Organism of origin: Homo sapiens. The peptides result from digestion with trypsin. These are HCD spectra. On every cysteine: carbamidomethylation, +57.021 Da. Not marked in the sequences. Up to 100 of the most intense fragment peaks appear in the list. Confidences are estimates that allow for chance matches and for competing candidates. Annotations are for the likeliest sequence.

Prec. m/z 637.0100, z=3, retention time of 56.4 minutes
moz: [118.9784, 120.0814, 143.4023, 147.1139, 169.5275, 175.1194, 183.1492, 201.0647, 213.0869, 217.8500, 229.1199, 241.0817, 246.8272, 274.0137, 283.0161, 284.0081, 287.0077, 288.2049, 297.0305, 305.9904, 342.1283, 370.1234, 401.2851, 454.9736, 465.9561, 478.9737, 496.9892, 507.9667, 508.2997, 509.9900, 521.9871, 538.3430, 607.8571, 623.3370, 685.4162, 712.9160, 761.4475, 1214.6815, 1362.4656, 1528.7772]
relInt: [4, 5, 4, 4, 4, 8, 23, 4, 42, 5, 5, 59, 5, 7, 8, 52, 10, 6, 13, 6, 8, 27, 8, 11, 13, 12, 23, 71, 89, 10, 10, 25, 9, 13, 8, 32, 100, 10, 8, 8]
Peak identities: 120.0814 = immonium F, 175.1194 = y1, 241.0817 = b2-H2O, 288.2049 = y2, 370.1234 = b3-H2O, 401.2851 = y3, 507.9667 = y13+++, 508.2997 = y13+++ 13C, 538.3430 = y4, 607.8571 = y10++, 623.3370 = int PPISLD, 685.4162 = y5, 712.9160 = y12++, 761.4475 = y13++, 1214.6815 = y10
First choice: [+42.0106]-SEEPPISLDLTFHLLR
Estimated confidence: probable
PTMs: acetylation on the N-terminus
Mass error: +4.7 ppm
Explained intensity: 61%
Species: Homo sapiens
Neutral mass: 1908.008 Da
Residues the ladder does not order: S1-E3, P5-I6, S7-T11